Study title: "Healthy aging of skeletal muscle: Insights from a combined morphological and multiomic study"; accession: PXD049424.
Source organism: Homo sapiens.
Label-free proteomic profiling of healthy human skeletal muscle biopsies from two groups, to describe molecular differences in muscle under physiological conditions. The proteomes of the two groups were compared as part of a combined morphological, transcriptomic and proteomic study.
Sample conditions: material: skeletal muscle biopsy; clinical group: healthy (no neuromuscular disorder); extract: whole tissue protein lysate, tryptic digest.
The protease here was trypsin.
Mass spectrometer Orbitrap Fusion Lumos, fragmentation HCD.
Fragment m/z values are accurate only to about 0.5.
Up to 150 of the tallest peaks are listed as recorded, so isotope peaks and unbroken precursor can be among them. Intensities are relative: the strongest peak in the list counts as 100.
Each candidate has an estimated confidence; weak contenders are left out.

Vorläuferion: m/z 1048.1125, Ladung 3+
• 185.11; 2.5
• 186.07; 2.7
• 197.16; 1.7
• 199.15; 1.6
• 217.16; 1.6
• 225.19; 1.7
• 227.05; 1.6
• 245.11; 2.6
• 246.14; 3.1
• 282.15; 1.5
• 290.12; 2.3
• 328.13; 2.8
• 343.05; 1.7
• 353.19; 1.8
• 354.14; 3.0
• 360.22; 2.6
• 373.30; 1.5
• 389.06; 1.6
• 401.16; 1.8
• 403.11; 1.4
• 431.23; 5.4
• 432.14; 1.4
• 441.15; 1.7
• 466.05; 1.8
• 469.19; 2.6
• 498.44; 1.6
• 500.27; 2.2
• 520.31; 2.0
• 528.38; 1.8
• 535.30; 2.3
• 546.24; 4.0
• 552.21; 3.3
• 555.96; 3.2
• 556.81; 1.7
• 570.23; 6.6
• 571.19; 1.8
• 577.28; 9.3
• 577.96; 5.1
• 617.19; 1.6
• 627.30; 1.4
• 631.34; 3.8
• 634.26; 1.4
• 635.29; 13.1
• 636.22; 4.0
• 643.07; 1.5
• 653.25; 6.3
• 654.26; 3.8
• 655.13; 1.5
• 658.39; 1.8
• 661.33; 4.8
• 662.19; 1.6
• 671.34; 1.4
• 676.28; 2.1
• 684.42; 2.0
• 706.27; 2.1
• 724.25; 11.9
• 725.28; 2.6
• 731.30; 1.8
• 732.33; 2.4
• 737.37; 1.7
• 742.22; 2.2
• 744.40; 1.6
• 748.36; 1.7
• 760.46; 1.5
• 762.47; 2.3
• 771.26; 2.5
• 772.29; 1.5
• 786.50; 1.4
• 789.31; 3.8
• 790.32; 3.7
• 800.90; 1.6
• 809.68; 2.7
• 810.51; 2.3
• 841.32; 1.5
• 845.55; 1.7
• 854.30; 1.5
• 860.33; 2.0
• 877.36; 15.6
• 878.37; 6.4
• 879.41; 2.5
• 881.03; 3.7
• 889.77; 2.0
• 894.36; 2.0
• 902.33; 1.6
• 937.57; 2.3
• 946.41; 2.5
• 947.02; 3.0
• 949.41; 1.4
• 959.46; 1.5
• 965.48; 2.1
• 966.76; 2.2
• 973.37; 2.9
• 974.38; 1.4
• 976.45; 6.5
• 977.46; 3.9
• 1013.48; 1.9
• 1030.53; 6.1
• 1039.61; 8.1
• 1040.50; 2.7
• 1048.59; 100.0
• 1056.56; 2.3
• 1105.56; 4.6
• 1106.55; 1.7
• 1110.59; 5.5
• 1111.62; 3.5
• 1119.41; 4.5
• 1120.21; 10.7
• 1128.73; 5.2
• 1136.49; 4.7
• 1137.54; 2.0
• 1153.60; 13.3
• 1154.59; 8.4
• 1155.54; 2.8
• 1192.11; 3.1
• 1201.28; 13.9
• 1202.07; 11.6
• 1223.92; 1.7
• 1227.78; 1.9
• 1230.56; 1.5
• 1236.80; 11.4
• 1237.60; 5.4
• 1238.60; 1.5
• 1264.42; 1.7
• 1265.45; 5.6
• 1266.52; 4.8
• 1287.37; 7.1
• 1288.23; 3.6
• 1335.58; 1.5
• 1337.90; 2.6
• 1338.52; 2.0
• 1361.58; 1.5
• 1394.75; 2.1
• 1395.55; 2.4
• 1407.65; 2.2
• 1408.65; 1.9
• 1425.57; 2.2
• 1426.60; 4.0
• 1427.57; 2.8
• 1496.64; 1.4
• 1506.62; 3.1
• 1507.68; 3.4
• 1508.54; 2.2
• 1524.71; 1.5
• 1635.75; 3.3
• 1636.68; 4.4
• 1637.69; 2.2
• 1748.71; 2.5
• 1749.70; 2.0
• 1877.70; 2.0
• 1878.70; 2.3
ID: (-17.03)-QLEDTTAYC(+57.02)GERVELEC(+57.02)EVSEDDANVK (confidence 0.90)
Theoretical neutral mass: 3141.3391 Da | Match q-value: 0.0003 | Protein: Myosin-binding protein C, slow-type (MYBPC1, Q00872) | Taxon: Homo sapiens | Neutral mass: 3141.316 Da | Order not shown by the fragments: Q1-L2, G10-E11, V26-K27
Fragment matches: 225.19: b2 | 246.14: y2 | 354.14: b3 | 360.22: y3 | 431.23: y4 | 432.14: y4 isotope | 441.15: a4 | 469.19: b4 | 546.24: y5 | 552.21: b5-H2O | 570.23: b5 | 571.19: b5 isotope | 653.25: b6-H2O | 661.33: y6 | 662.19: y6 isotope | 671.34: b6 | 724.25: b7-H2O | 742.22: b7 | 790.32: y7 | 860.33: y8-NH3 | 877.36: y8 | 878.37: y8 isotope | 946.41: y16(2+) | 959.46: y9-NH3 | 976.45: y9 | 977.46: y9 isotope | 1039.61: y18(2+) | 1105.56: y10 | 1106.55: y10 isotope | 1119.41: y19(2+) | 1201.28: y20(2+) | 1236.80: y21(2+) | 1265.45: y11 | 1266.52: y11 isotope | 1287.37: y22(2+) | 1395.55: y24(2+) | 1407.65: b12 | 1408.65: b12 isotope | 1506.62: b13 | 1507.68: y13 | 1508.54: y13 isotope | 1635.75: b14 | 1636.68: y14 | 1637.69: y14 isotope | 1748.71: b15 | 1749.70: b15 isotope | 1877.70: b16 | 1878.70: b16 isotope